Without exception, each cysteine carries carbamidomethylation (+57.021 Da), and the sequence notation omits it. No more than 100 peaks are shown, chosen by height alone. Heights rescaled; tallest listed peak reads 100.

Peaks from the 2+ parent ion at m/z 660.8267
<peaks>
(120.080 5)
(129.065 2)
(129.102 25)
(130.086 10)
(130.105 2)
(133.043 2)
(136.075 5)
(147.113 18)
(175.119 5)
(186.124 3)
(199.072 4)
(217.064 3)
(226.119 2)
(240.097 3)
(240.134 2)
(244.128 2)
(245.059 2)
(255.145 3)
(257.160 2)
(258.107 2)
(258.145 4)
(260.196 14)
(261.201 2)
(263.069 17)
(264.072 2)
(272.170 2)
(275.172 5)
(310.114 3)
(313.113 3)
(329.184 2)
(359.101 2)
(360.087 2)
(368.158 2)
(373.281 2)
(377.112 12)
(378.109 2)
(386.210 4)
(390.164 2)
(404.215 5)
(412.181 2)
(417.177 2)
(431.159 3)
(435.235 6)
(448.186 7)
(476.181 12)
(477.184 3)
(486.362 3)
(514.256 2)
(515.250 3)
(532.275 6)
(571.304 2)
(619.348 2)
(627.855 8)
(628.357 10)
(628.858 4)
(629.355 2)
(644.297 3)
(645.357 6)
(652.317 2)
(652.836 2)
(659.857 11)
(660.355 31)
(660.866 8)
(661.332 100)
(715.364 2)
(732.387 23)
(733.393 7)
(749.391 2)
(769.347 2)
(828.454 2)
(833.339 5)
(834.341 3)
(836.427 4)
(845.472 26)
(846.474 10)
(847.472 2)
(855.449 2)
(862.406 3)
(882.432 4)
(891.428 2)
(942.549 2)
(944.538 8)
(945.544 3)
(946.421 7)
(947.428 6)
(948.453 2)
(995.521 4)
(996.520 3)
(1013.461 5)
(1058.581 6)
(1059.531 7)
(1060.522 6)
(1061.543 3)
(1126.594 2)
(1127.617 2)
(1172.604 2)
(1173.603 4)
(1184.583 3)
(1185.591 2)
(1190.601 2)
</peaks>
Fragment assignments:
ion	m/z
y7	845.472
y1-H2O	129.102
y6	732.387
y1	147.113
b2	263.069
b3	377.112
b4	476.181
y7 iso1	846.474
y1-NH3	130.086
y8	944.538
y6 iso1	733.393
a4	448.186
y4	532.275
y5	645.357
y9	1058.581
y2	275.172
y3	404.215
b2-CH4SO	199.072
y10	1173.603
y2-NH3	258.145
b3-CH4SO	313.113
y8 iso1	945.544
b4 iso1	477.184
y4-NH3	515.250
int. QE-H2O	240.097
int. QE	258.107
y2-H2O	257.160
y4-H2O	514.256
b3-H2O	359.101
y7 iso2	847.472
y6-NH3	715.364
y1-H2O iso1	130.105
b3-NH3	360.087
precursor-NH3++	652.317
b2-H2O	245.059
b4-CH4SO	412.181
b2 iso1	264.072
int. SLQ	329.184
Assignment: M[+15.9949]DNVLSLQEQK [near certain, 99%]
Modifications: oxidation on M1 | Formula: C54H93N15O21S | Calculated monoisotopic mass: 1319.6391 Da | Precursor mass error: -0.2 ppm | Explained intensity: 42% | Bonds covered: 10 of 10 | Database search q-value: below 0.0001 | Source protein: Vitellogenin domain-containing protein (apobb.1, A0A8C4GX89) | Location: 1862-1872 | Taxon: Dicentrarchus labrax | Order not fixed by the main ion series: none
Probably co-isolated: KDQQM[+15.9949]ADLILK (2+), giving b2 244.128, y2 260.196, y3 373.281, y4 486.362, b7 833.339, b10 1172.604, y10 1190.601

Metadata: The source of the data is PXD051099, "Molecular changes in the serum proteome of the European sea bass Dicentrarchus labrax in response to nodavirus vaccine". In terms of species, the sample is from Dicentrarchus labrax. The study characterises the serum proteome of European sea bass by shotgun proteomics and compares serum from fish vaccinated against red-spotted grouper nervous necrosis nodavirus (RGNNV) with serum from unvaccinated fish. The digest was prepared with trypsin. Instrument = Orbitrap Exploris 480.